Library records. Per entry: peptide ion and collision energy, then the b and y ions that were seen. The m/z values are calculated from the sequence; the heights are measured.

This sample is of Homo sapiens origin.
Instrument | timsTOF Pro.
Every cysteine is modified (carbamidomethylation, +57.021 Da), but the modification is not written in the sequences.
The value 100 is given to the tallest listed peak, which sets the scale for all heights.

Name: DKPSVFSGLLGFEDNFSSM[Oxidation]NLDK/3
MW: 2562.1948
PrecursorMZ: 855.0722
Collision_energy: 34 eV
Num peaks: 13
489.267 38 y4
527.282 54 b5
593.756 100 y10(2+)
636.302 59 y5
689.356 46 b13(2+)
746.870 37 b14(2+)
810.366 42 y7
818.404 33 b8
877.425 17 b16(2+)
957.435 18 y8
1044.572 32 b10
1151.538 31 b21(2+)
1186.505 28 y10

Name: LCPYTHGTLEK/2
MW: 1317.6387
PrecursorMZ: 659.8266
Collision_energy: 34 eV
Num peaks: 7
274.122 50 b2
547.309 43 y5
684.367 74 y6
785.415 100 y7
948.479 37 y8
1045.531 33 y9
1172.541 45 b10

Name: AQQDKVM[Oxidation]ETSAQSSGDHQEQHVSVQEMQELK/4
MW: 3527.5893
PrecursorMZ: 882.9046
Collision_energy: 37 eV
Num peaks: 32
260.197 46 y2
389.239 54 y3
409.197 37 b7(2+)
443.188 54 b4
517.298 17 y4
524.242 56 b9(2+)
567.758 38 b10(2+)
603.277 34 b11(2+)
648.339 32 y5
664.337 50 y11(2+)
667.306 41 b12(2+)
670.352 23 b6
710.822 44 b13(2+)
728.367 55 y12(2+)
777.381 48 y6
817.387 32 b7
905.440 32 y7
925.447 28 y15(2+)
972.921 33 b18(2+)
1004.508 14 y8
1037.443 31 b19(2+)
1047.478 24 b9
1054.987 19 y18(2+)
1091.540 14 y9
1098.503 100 y19(2+)
1162.532 17 y20(2+)
1198.051 27 y21(2+)
1205.547 35 b11
1241.567 26 y22(2+)
1292.091 17 y23(2+)
1333.605 46 b12
1679.718 15 b16

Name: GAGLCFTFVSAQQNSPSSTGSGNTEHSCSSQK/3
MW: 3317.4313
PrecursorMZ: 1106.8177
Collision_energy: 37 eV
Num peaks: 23
449.235 94 y4
606.270 45 b6
689.786 100 y13(2+)
696.298 48 y6
707.318 95 b7
783.826 52 y15(2+)
854.387 45 b8
875.868 66 y17(2+)
919.385 35 y18(2+)
953.455 44 b9
1040.435 59 y20(2+)
1040.487 23 b10
1104.464 86 y21(2+)
1111.524 85 b11
1183.499 46 y23(2+)
1233.033 62 y24(2+)
1234.512 26 y11
1239.583 44 b12
1306.568 53 y25(2+)
1321.544 57 y12
1357.091 11 y26(2+)
1481.684 23 b14
1510.641 49 y28(2+)

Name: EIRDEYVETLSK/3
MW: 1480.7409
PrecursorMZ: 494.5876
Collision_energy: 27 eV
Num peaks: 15
234.145 24 y2
322.156 26 b5(2+)
347.229 26 y3
399.235 17 b3
448.277 86 y4
514.262 16 b4
577.319 100 y5
620.314 36 y10(2+)
643.305 81 b5
676.388 37 y6
676.856 16 y11(2+)
806.368 61 b6
839.451 7 y7
905.436 11 b7
1034.479 8 b8

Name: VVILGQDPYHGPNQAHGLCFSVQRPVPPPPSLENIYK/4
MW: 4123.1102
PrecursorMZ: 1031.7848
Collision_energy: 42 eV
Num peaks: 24
199.144 55 b2
310.176 96 y2
312.228 64 b3
423.260 33 y3
425.312 21 b4
530.787 56 y9(2+)
537.303 54 y4
610.392 38 b6
627.840 67 y11(2+)
725.419 78 b7
759.889 76 b14(2+)
779.430 48 y6
863.937 100 b16(2+)
948.989 57 b18(2+)
1029.005 56 b19(2+)
1034.565 44 y18(2+)
1114.580 38 y19(2+)
1122.594 21 b10
1157.620 52 y10
1171.122 89 y20(2+)
1199.633 53 y21(2+)
1254.673 73 y11
1259.618 12 b23(2+)
1337.669 61 b24(2+)

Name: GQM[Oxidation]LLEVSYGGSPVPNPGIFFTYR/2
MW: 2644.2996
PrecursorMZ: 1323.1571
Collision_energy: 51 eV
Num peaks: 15
333.123 100 b3
446.207 51 b4
559.291 35 b5
586.298 34 y4
688.333 45 b6
733.367 27 y5
787.402 90 b7
846.451 39 y6
1000.525 65 y8
1094.519 67 b10
1211.621 40 y10
1238.572 15 b12
1407.742 27 y12
1434.693 45 b14
1645.789 76 b16

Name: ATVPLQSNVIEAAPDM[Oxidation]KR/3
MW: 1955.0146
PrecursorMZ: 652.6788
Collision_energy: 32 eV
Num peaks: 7
272.160 47 b3
523.769 100 y9(2+)
565.276 22 y4
662.329 9 y5
804.403 33 y7
842.938 42 y15(2+)
1046.530 39 y9

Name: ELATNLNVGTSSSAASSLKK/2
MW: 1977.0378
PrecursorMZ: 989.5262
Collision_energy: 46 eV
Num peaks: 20
275.208 50 y2
314.171 31 b3
415.219 58 b4
475.324 70 y4
529.262 20 b5
562.356 57 y5
633.393 48 y6
642.346 51 b6
704.430 49 y7
756.389 100 b7
791.462 75 y8
855.457 93 b8
878.494 32 y9
965.526 50 y10
1066.574 37 y11
1123.595 98 y12
1222.664 34 y13
1336.707 41 y14
1449.791 49 y15
1563.834 49 y16

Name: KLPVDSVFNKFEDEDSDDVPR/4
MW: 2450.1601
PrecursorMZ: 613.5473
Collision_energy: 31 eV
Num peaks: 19
272.172 47 y2
344.667 63 y6(2+)
371.240 50 y3
402.180 43 y7(2+)
486.267 79 y4
553.334 20 b5
601.294 46 y5
640.366 50 b6
688.326 100 y6
739.435 42 b7
783.339 45 y13(2+)
803.353 36 y7
856.874 51 y14(2+)
882.428 8 b15(2+)
886.503 9 b8
1007.437 54 y17(2+)
1040.971 16 b18(2+)
1047.422 11 y9
1176.465 35 y10

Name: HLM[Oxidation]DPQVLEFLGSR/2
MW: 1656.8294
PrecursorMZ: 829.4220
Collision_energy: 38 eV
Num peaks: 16
251.150 57 b2
319.172 90 y3
398.186 68 b3
432.257 63 y4
513.213 100 b4
579.325 92 y5
708.367 36 y6
738.324 49 b6
821.452 36 y7
837.392 32 b7
920.520 36 y8
1048.579 10 y9
1079.519 50 b9
1145.631 27 y10
1260.658 37 y11
1407.694 37 y12

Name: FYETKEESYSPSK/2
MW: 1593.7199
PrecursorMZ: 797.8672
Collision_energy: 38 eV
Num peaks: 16
311.139 34 b2
331.198 31 y3
418.230 49 y4
440.182 30 b3
541.229 23 b4
581.293 24 y5
668.325 13 y6
669.324 13 b5
797.368 25 y7
798.367 100 b6
926.410 20 y8
927.409 23 b7
1054.505 22 y9
1155.553 21 y10
1177.505 11 b9
1264.537 5 b10

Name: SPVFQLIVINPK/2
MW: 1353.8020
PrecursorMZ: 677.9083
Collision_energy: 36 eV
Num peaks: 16
244.166 50 y2
284.160 62 b3
358.208 36 y3
431.229 23 b4
471.293 33 y4
559.287 100 b5
570.361 67 y5
672.372 52 b6
683.445 49 y6
785.456 16 b7
796.529 38 y7
884.524 5 b8
924.588 32 y8
997.608 22 b9
1071.656 20 y9
1170.724 25 y10